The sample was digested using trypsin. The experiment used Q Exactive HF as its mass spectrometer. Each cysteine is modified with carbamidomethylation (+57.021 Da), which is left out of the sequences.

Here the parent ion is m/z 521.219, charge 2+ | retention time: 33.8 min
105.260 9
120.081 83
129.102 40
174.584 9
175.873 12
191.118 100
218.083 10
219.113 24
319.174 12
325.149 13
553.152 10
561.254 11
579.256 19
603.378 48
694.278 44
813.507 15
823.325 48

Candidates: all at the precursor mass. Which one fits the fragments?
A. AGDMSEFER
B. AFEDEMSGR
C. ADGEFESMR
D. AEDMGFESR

B.

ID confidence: 99%
Peak labels: 120.081 imm F, 191.118 a2+, 219.113 b2+, 319.174 y3+, 579.256 y5+, 694.278 y6+, 823.325 y7+